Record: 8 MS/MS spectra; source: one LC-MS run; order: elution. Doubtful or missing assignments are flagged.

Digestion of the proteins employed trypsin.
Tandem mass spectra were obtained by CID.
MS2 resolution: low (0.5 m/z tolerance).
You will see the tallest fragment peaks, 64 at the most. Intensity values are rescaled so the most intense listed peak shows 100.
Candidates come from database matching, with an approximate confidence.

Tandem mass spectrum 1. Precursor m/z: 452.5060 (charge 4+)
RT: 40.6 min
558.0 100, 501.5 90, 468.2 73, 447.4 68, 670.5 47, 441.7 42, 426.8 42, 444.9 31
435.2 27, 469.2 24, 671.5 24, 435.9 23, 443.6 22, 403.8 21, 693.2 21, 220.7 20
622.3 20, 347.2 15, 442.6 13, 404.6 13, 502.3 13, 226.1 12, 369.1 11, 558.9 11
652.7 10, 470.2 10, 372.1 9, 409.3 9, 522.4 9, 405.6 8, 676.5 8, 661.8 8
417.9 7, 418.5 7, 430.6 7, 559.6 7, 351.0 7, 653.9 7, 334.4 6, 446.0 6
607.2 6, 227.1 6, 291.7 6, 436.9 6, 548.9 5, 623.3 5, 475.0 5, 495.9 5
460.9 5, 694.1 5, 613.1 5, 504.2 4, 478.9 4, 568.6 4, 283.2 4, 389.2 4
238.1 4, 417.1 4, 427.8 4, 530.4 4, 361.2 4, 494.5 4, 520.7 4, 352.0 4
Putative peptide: HC(cam)AVPQLIATLKN(deam)GRK (prob. 80%); or HC(cam)AVPQLIATLKNGR(cit)K (prob. 5%)
Ion assignments, taking the likeliest candidate:
558.0 100 "y10 2+", 501.5 90 "y9 2+", 468.2 73 "b4", 447.4 68 "y12 3+", 670.5 47 "y12 2+", 441.7 42 "none", 426.8 42 "none", 444.9 31 "y8 2+"
435.2 27 "none", 469.2 24 "b4 13C", 671.5 24 "none", 435.9 23 "none", 443.6 22 "none", 403.8 21 "b7 2+", 693.2 21 "b6", 220.7 20 "none"
622.3 20 "y11 2+", 347.2 15 "b6 2+", 442.6 13 "none", 404.6 13 "none", 502.3 13 "none", 226.1 12 "none", 369.1 11 "b3", 558.9 11 "none"
652.7 10 "none", 470.2 10 "none", 372.1 9 "none", 409.3 9 "none", 522.4 9 "none", 405.6 8 "none", 676.5 8 "none", 661.8 8 "none"
417.9 7 "none", 418.5 7 "none", 430.6 7 "none", 559.6 7 "none", 351.0 7 "none", 653.9 7 "none", 334.4 6 "none", 446.0 6 "none"
607.2 6 "none", 227.1 6 "none", 291.7 6 "none", 436.9 6 "none", 548.9 5 "none", 623.3 5 "none", 475.0 5 "none", 495.9 5 "none"
460.9 5 "none", 694.1 5 "b6 13C", 613.1 5 "none", 504.2 4 "none", 478.9 4 "none", 568.6 4 "none", 283.2 4 "none", 389.2 4 "none"
238.1 4 "none", 417.1 4 "none", 427.8 4 "none", 530.4 4 "none", 361.2 4 "none", 494.5 4 "none", 520.7 4 "none", 352.0 4 "none"

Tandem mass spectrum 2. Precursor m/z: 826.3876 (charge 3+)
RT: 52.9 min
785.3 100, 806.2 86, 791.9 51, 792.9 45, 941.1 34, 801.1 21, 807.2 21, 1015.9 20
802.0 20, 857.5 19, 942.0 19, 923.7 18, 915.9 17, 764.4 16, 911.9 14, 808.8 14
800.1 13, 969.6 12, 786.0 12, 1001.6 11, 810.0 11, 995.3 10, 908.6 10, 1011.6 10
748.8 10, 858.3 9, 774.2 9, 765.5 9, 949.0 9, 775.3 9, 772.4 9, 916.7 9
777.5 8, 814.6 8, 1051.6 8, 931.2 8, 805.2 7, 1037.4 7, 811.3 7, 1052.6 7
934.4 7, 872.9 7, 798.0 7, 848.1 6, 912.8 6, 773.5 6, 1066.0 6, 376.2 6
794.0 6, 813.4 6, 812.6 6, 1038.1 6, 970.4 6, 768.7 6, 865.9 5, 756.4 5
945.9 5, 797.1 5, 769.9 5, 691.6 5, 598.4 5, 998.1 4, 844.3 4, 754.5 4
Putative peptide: (cam)-ATNYNRGDQSTDYGIFQINSR (prob. 25%)
Ion assignments:
785.3 100 "none", 806.2 86 "none", 791.9 51 "b14-H2O 2+", 792.9 45 "none", 941.1 34 "none", 801.1 21 "b14 2+", 807.2 21 "none", 1015.9 20 "none"
802.0 20 "none", 857.5 19 "b15 2+", 942.0 19 "none", 923.7 18 "none", 915.9 17 "none", 764.4 16 "y6", 911.9 14 "none", 808.8 14 "none"
800.1 13 "none", 969.6 12 "none", 786.0 12 "none", 1001.6 11 "none", 810.0 11 "none", 995.3 10 "b17 2+", 908.6 10 "none", 1011.6 10 "none"
748.8 10 "none", 858.3 9 "none", 774.2 9 "none", 765.5 9 "y6 13C", 949.0 9 "none", 775.3 9 "none", 772.4 9 "b13 2+", 916.7 9 "none"
777.5 8 "b6", 814.6 8 "none", 1051.6 8 "b18 2+", 931.2 8 "none", 805.2 7 "none", 1037.4 7 "none", 811.3 7 "none", 1052.6 7 "none"
934.4 7 "y8", 872.9 7 "none", 798.0 7 "none", 848.1 6 "none", 912.8 6 "none", 773.5 6 "none", 1066.0 6 "none", 376.2 6 "y3"
794.0 6 "none", 813.4 6 "none", 812.6 6 "none", 1038.1 6 "none", 970.4 6 "none", 768.7 6 "none", 865.9 5 "none", 756.4 5 "none"
945.9 5 "none", 797.1 5 "none", 769.9 5 "none", 691.6 5 "none", 598.4 5 "none", 998.1 4 "none", 844.3 4 "none", 754.5 4 "none"

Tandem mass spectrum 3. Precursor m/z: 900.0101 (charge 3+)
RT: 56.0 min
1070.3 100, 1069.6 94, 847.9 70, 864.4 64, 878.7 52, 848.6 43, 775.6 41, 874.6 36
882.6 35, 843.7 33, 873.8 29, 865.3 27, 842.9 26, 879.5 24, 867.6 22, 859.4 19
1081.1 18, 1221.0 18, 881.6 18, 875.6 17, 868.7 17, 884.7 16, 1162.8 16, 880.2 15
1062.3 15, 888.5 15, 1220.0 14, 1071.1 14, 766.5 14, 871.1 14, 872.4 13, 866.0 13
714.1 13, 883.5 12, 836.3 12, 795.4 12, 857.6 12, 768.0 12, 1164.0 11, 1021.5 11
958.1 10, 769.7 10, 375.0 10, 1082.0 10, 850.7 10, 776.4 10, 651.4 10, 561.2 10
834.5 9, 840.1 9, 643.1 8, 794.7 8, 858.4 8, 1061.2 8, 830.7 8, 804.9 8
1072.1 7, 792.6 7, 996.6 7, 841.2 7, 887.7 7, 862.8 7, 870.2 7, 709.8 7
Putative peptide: (cam)-DSDWPFC(cam)SDDDWNHKC(cam)PSGC(cam)R (prob. 25%); or D(cam)SDWPFC(cam)SDDDWNHKC(cam)PSGC(cam)R (prob. 10%)
Ion assignments, taking the likeliest candidate:
1070.3 100 "none", 1069.6 94 "y17 2+", 847.9 70 "none", 864.4 64 "y7", 878.7 52 "none", 848.6 43 "none", 775.6 41 "y18 3+", 874.6 36 "none"
882.6 35 "none", 843.7 33 "none", 873.8 29 "none", 865.3 27 "y7 13C", 842.9 26 "y20 3+", 879.5 24 "none", 867.6 22 "y14 2+", 859.4 19 "none"
1081.1 18 "none", 1221.0 18 "none", 881.6 18 "none", 875.6 17 "none", 868.7 17 "none", 884.7 16 "none", 1162.8 16 "y18 2+", 880.2 15 "none"
1062.3 15 "b16 2+", 888.5 15 "none", 1220.0 14 "y19 2+", 1071.1 14 "none", 766.5 14 "y12 2+", 871.1 14 "none", 872.4 13 "none", 866.0 13 "none"
714.1 13 "none", 883.5 12 "none", 836.3 12 "none", 795.4 12 "none", 857.6 12 "none", 768.0 12 "none", 1164.0 11 "none", 1021.5 11 "none"
958.1 10 "none", 769.7 10 "none", 375.0 10 "none", 1082.0 10 "none", 850.7 10 "none", 776.4 10 "none", 651.4 10 "y10 2+", 561.2 10 "b4"
834.5 9 "none", 840.1 9 "none", 643.1 8 "none", 794.7 8 "none", 858.4 8 "none", 1061.2 8 "none", 830.7 8 "none", 804.9 8 "none"
1072.1 7 "none", 792.6 7 "b12 2+", 996.6 7 "none", 841.2 7 "none", 887.7 7 "none", 862.8 7 "none", 870.2 7 "none", 709.8 7 "none"

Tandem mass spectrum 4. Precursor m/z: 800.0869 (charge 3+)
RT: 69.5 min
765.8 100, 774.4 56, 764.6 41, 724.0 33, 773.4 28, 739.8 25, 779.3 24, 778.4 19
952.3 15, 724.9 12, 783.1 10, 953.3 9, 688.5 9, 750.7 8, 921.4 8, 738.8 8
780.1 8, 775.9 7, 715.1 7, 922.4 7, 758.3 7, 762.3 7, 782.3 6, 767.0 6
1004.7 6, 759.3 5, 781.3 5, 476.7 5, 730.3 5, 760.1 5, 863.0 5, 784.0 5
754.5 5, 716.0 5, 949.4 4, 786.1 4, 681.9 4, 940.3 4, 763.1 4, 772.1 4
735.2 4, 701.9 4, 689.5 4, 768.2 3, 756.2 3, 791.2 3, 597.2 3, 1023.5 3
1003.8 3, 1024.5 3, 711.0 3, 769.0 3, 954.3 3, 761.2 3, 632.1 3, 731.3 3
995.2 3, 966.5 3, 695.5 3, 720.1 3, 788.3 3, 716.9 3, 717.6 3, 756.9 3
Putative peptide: (cam)-GRPVPMLIPDELAPTYSLDTR (prob. 35%)
Ion assignments:
765.8 100 "none", 774.4 56 "none", 764.6 41 "none", 724.0 33 "b13 2+", 773.4 28 "none", 739.8 25 "y13 2+", 779.3 24 "none", 778.4 19 "none"
952.3 15 "y8", 724.9 12 "none", 783.1 10 "none", 953.3 9 "y8 13C", 688.5 9 "b12 2+", 750.7 8 "none", 921.4 8 "b8", 738.8 8 "none"
780.1 8 "none", 775.9 7 "none", 715.1 7 "none", 922.4 7 "none", 758.3 7 "none", 762.3 7 "none", 782.3 6 "none", 767.0 6 "none"
1004.7 6 "none", 759.3 5 "none", 781.3 5 "none", 476.7 5 "none", 730.3 5 "none", 760.1 5 "none", 863.0 5 "none", 784.0 5 "none"
754.5 5 "y6", 716.0 5 "none", 949.4 4 "none", 786.1 4 "none", 681.9 4 "none", 940.3 4 "none", 763.1 4 "none", 772.1 4 "none"
735.2 4 "none", 701.9 4 "none", 689.5 4 "none", 768.2 3 "none", 756.2 3 "none", 791.2 3 "none", 597.2 3 "none", 1023.5 3 "y9"
1003.8 3 "none", 1024.5 3 "none", 711.0 3 "none", 769.0 3 "none", 954.3 3 "none", 761.2 3 "none", 632.1 3 "none", 731.3 3 "none"
995.2 3 "none", 966.5 3 "none", 695.5 3 "b6", 720.1 3 "none", 788.3 3 "none", 716.9 3 "none", 717.6 3 "none", 756.9 3 "none"

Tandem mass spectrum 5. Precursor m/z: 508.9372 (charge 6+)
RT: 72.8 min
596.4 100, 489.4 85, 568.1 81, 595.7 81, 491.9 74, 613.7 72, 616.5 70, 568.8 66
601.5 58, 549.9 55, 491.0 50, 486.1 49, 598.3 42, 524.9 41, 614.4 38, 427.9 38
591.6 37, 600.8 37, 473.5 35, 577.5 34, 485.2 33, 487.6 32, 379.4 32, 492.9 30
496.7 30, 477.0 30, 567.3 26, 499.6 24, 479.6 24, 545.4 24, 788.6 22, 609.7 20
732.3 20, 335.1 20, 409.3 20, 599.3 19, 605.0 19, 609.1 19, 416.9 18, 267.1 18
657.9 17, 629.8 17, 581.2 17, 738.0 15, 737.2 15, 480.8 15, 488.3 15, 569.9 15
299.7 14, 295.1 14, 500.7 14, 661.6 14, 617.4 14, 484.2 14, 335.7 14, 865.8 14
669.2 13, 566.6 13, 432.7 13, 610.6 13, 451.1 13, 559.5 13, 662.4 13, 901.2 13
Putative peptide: KVADALANAAGHLDDLPGALSALSDLH(cam)AHK (prob. 35%); or KVADALANAAGHLDDLPGALSALSDLHAH(cam)K (prob. 30%); or KVADALANAAGHLDDLPGALSALSD(cam)LHAHK (prob. 5%)
Ion assignments, taking the likeliest candidate:
596.4 100 "none", 489.4 85 "y8 2+", 568.1 81 "none", 595.7 81 "none", 491.9 74 "b11 2+", 613.7 72 "none", 616.5 70 "none", 568.8 66 "none"
601.5 58 "none", 549.9 55 "none", 491.0 50 "none", 486.1 49 "none", 598.3 42 "b6", 524.9 41 "none", 614.4 38 "none", 427.9 38 "b9 2+"
591.6 37 "none", 600.8 37 "none", 473.5 35 "none", 577.5 34 "b18 3+", 485.2 33 "b5", 487.6 32 "none", 379.4 32 "none", 492.9 30 "none"
496.7 30 "none", 477.0 30 "none", 567.3 26 "none", 499.6 24 "none", 479.6 24 "none", 545.4 24 "none", 788.6 22 "b16 2+", 609.7 20 "none"
732.3 20 "none", 335.1 20 "none", 409.3 20 "none", 599.3 19 "b6 13C", 605.0 19 "none", 609.1 19 "none", 416.9 18 "none", 267.1 18 "none"
657.9 17 "none", 629.8 17 "none", 581.2 17 "none", 738.0 15 "none", 737.2 15 "none", 480.8 15 "none", 488.3 15 "none", 569.9 15 "none"
299.7 14 "b6 2+", 295.1 14 "none", 500.7 14 "none", 661.6 14 "none", 617.4 14 "none", 484.2 14 "none", 335.7 14 "none", 865.8 14 "b18 2+"
669.2 13 "b7", 566.6 13 "none", 432.7 13 "none", 610.6 13 "none", 451.1 13 "none", 559.5 13 "none", 662.4 13 "y5", 901.2 13 "b19 2+"

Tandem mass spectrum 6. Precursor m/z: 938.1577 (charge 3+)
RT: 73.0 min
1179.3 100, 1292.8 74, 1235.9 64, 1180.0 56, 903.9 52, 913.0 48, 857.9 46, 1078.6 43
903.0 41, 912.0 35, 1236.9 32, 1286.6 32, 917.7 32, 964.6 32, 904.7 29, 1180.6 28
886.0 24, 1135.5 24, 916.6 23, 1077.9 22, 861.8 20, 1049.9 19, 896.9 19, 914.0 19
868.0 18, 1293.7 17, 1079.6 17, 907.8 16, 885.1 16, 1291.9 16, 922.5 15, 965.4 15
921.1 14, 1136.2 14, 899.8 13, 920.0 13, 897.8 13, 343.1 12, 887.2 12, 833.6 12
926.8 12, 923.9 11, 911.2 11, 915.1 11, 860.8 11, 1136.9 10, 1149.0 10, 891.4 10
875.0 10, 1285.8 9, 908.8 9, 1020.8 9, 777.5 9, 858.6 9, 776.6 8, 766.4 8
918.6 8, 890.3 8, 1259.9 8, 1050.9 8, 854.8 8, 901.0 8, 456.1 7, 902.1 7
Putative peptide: TQLISDGGIFDQVVSTGGGGH(cam)VQLLTR (prob. 25%)
Ion assignments:
1179.3 100 "y23 2+", 1292.8 74 "none", 1235.9 64 "y24 2+", 1180.0 56 "none", 903.9 52 "none", 913.0 48 "none", 857.9 46 "none", 1078.6 43 "none"
903.0 41 "none", 912.0 35 "none", 1236.9 32 "none", 1286.6 32 "none", 917.7 32 "none", 964.6 32 "y18 2+", 904.7 29 "none", 1180.6 28 "none"
886.0 24 "none", 1135.5 24 "y22 2+", 916.6 23 "none", 1077.9 22 "y21 2+", 861.8 20 "none", 1049.9 19 "y20 2+", 896.9 19 "none", 914.0 19 "none"
868.0 18 "none", 1293.7 17 "none", 1079.6 17 "none", 907.8 16 "none", 885.1 16 "none", 1291.9 16 "none", 922.5 15 "none", 965.4 15 "none"
921.1 14 "none", 1136.2 14 "none", 899.8 13 "none", 920.0 13 "none", 897.8 13 "none", 343.1 12 "b3", 887.2 12 "none", 833.6 12 "y16 2+"
926.8 12 "none", 923.9 11 "none", 911.2 11 "none", 915.1 11 "none", 860.8 11 "none", 1136.9 10 "none", 1149.0 10 "none", 891.4 10 "y17 2+"
875.0 10 "none", 1285.8 9 "none", 908.8 9 "none", 1020.8 9 "none", 777.5 9 "none", 858.6 9 "none", 776.6 8 "none", 766.4 8 "none"
918.6 8 "none", 890.3 8 "none", 1259.9 8 "none", 1050.9 8 "none", 854.8 8 "none", 901.0 8 "none", 456.1 7 "b4", 902.1 7 "none"

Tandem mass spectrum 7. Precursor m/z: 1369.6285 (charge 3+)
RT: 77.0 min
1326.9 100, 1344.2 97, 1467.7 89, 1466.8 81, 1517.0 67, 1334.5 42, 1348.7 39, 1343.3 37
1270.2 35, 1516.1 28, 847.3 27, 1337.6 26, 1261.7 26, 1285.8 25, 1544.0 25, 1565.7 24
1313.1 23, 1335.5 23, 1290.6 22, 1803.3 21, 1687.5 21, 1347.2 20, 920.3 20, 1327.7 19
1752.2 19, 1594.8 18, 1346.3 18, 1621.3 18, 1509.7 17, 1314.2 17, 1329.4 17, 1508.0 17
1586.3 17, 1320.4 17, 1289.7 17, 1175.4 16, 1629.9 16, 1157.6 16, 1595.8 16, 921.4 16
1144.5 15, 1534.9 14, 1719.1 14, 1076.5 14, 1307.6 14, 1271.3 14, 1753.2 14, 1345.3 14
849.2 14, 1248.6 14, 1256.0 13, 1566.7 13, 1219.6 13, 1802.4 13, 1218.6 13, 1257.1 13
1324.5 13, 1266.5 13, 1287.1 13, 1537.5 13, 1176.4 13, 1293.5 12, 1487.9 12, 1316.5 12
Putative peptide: no confident match

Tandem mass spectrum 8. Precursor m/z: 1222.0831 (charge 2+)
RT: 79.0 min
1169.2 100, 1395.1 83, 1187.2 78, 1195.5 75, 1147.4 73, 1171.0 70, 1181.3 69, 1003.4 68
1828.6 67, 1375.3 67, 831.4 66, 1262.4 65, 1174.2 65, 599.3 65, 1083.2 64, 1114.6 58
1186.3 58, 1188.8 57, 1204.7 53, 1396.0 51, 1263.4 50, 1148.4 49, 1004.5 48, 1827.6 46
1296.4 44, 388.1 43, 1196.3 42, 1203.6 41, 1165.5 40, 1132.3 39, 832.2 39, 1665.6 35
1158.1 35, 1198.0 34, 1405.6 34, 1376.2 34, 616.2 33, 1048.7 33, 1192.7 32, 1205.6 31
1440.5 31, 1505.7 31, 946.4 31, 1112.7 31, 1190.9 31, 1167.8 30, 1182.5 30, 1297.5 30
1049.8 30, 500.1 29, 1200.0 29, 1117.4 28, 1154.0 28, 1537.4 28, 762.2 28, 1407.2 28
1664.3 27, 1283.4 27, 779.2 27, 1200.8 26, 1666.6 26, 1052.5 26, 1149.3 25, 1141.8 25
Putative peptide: QQFLVYC(cam)EIDGSGN(deam)GWTVLQK (prob. 90%)
Monoisotopic mass: 2442.1526 Da
Ion assignments:
1169.2 100 "none", 1395.1 83 "none", 1187.2 78 "none", 1195.5 75 "none", 1147.4 73 "y11", 1171.0 70 "none", 1181.3 69 "b9", 1003.4 68 "y9"
1828.6 67 "none", 1375.3 67 "none", 831.4 66 "y7", 1262.4 65 "y12", 1174.2 65 "none", 599.3 65 "none", 1083.2 64 "none", 1114.6 58 "none"
1186.3 58 "none", 1188.8 57 "none", 1204.7 53 "none", 1396.0 51 "none", 1263.4 50 "y12 13C", 1148.4 49 "y11 13C", 1004.5 48 "y9 13C", 1827.6 46 "y16"
1296.4 44 "b10", 388.1 43 "y3", 1196.3 42 "none", 1203.6 41 "none", 1165.5 40 "none", 1132.3 39 "none", 832.2 39 "y7 13C", 1665.6 35 "none"
1158.1 35 "y20 2+", 1198.0 34 "none", 1405.6 34 "none", 1376.2 34 "none", 616.2 33 "b5", 1048.7 33 "none", 1192.7 32 "none", 1205.6 31 "none"
1440.5 31 "b12", 1505.7 31 "none", 946.4 31 "y8", 1112.7 31 "none", 1190.9 31 "none", 1167.8 30 "none", 1182.5 30 "none", 1297.5 30 "b10 13C"
1049.8 30 "none", 500.1 29 "b4-NH3", 1200.0 29 "none", 1117.4 28 "none", 1154.0 28 "none", 1537.4 28 "none", 762.2 28 "b6-NH3", 1407.2 28 "none"
1664.3 27 "none", 1283.4 27 "none", 779.2 27 "b6", 1200.8 26 "none", 1666.6 26 "none", 1052.5 26 "none", 1149.3 25 "none", 1141.8 25 "none"